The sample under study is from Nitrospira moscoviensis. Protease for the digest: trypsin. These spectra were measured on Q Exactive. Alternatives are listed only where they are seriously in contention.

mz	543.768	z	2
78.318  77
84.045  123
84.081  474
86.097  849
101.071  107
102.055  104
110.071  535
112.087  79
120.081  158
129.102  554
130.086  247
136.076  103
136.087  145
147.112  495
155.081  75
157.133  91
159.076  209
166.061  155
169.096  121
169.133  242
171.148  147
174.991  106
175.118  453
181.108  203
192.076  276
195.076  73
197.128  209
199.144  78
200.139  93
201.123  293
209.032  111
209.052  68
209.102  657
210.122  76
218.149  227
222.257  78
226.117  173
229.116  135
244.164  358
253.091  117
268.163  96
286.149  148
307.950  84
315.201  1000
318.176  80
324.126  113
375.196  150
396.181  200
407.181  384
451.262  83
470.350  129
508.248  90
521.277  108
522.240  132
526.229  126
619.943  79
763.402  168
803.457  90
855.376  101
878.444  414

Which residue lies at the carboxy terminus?
Arginine, written R.

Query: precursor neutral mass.
(m/z − 1.00728) × 2 = 1085.521 Da.

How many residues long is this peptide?
9 amino acid residues.

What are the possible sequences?
1. AHDIEQFAR (98%)

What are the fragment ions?
86.097 -> Imm-L/I, 209.102 -> b2+, 110.071 -> Imm-H, 175.118 -> y1+, 878.444 -> y7+, 181.108 -> a2+, 763.402 -> y6+, 120.081 -> Imm-F, 84.045 -> Imm-E-H2O, 324.126 -> b3+, 521.277 -> y4+, 101.071 -> Imm-Q, 102.055 -> Imm-E, 508.248 -> y8++, 112.087 -> Imm-R-NH3